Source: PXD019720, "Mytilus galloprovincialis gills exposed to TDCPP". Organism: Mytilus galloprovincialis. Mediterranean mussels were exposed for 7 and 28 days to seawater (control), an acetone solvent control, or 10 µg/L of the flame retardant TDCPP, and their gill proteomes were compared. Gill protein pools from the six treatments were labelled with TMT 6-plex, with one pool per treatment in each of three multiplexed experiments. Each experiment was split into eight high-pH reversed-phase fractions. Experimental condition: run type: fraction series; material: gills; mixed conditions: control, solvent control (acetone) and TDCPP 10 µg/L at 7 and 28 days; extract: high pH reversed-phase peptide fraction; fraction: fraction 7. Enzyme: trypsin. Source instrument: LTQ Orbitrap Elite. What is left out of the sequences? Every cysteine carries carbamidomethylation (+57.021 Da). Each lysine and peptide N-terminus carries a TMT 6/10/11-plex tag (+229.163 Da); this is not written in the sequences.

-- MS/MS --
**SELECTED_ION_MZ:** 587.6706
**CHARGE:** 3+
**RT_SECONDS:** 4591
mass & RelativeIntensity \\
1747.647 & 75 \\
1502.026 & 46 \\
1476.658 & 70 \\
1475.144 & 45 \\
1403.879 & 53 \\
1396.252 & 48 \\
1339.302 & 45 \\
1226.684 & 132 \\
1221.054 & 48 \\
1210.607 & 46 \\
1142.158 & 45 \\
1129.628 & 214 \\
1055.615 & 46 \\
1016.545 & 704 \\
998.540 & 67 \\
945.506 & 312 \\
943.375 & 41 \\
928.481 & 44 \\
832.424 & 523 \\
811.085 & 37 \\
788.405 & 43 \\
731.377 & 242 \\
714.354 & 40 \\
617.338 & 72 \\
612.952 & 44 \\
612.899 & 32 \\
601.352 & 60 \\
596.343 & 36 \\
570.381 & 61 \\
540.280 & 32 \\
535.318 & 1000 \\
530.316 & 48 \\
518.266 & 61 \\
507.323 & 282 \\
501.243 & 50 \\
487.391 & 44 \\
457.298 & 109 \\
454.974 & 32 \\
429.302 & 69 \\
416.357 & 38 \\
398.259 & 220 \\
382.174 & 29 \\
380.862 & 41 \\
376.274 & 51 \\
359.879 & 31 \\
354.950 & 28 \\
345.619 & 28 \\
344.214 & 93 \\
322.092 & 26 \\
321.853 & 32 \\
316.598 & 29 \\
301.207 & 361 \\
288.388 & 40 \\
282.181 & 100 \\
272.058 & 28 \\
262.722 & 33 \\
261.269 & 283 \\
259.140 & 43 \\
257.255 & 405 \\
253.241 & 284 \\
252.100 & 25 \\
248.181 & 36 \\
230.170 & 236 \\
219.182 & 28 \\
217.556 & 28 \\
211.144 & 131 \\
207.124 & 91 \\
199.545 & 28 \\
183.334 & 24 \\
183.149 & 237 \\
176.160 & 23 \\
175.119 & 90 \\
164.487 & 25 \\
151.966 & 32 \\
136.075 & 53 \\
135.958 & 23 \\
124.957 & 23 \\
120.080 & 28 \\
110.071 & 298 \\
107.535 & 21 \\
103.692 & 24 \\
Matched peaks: y1 (175.119) | y4 (518.266) | y5 (617.338) | y6 (731.377) | y7 (832.424) | y8 (945.506) | y9 (1016.545) | y10 (1129.628) | y11 (1226.684) | b1 (301.207) | b2 (398.259) | b3 (535.318) | y2-NH3 (259.140) | y4-NH3 (501.243) | y6-NH3 (714.354) | y8-NH3 (928.481) | y9-H2O (998.540) | a3 (507.323) | int PL-CO (183.149) | int PL (211.144) | int PLA (282.181) | immonium H (110.071) | intact tag (230.170)
Possible peptides: {"APHPLAITNVNQTR": "99%"}
Chemical formula: C74[13C]4H130N23[15N]O22
Calculated mass: 1759.9896 Da
Precursor mass error: +0.2 ppm
Bonds covered: 11 of 13
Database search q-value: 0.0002
Protein's organism: Mytilus galloprovincialis
Stretches of unproven order: N11-T13